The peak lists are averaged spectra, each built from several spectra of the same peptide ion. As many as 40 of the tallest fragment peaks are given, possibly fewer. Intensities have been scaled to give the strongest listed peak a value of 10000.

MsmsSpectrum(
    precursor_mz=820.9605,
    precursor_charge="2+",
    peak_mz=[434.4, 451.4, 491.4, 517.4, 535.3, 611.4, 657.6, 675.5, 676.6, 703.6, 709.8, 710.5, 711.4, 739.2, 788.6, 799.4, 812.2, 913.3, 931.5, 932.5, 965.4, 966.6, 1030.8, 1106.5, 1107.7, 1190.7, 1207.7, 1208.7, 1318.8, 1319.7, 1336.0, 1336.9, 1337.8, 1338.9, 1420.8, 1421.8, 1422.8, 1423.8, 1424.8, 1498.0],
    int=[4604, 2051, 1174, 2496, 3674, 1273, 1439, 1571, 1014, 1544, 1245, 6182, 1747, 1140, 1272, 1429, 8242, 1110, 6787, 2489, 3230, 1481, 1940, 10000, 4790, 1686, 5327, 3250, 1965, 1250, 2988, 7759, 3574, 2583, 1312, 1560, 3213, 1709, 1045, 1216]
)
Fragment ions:
m/z 451.4: y1
m/z 611.4: y2
m/z 710.5: y3
m/z 1106.5: y7
m/z 1207.7: y8
m/z 434.4: b1
m/z 535.3: b2
m/z 703.6: b4
m/z 931.5: b6
m/z 1030.8: b7
m/z 1190.7: b8
m/z 517.4: b2-H2O
m/z 675.5: a4
m/z 788.6: a5
m/z 812.2: parent-H2O(2+)
m/z 711.4: y3 M+1
m/z 932.5: b6 M+1
m/z 1107.7: y7 M+1
m/z 1208.7: y8 M+1
Leading candidate: [iTRAQ8plex]-ETPAIDVC[Carbamidomethyl]K[iTRAQ8plex]
ID confidence: 99%
PTMs: an iTRAQ 8-plex tag on the N-terminus, carbamidomethylation on C8 and an iTRAQ 8-plex tag on K9 | Molecular formula: C57[13C]14H121N17[15N]2O22S | Theoretical neutral mass: 1639.9065 Da | Explained intensity: 62% | Order not fixed by the main ion series: P3-A4, I5-D6

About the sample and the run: Organism(s): Arabidopsis thaliana. The data were collected using CID fragmentation. Fragment tolerance: 0.5 m/z.